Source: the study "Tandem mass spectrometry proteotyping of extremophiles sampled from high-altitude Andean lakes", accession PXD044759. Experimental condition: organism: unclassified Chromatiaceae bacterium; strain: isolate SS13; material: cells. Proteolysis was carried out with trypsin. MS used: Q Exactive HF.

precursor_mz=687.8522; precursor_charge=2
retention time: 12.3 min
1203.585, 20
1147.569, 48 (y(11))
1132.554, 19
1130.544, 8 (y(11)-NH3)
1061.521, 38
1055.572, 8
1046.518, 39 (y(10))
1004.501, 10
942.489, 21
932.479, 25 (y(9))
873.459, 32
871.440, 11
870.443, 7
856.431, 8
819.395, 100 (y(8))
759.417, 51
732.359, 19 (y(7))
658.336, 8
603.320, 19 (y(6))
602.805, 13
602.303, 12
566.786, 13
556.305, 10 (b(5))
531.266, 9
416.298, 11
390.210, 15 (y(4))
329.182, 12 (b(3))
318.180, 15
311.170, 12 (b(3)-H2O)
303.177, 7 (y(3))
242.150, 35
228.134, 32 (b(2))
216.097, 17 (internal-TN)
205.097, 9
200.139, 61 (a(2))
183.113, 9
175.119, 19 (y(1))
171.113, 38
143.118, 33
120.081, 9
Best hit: NLTNISENVSGAR
How sure: high, 99%
Chemical formula: C55H95N19O22; Theoretical neutral mass: 1373.6899 Da; Precursor mass error: -0.0 ppm; Matched intensity: 50%; Bonds covered: 9 of 12; Observed mass: 1373.690 Da; Residues whose order the peaks leave open: N1-L2, N8-V9, G11-A12
Likely co-fragmented peptide: AVAAGMNPMDLKR, 2+, precursor 687.36. Ions: 171.113 (b(2)); 242.150 (b(3)); 416.298 (y(3)); 759.417 (y(6)); 873.459 (y(7)); 1004.501 (y(8)); 1061.521 (y(9)); 1132.554 (y(10))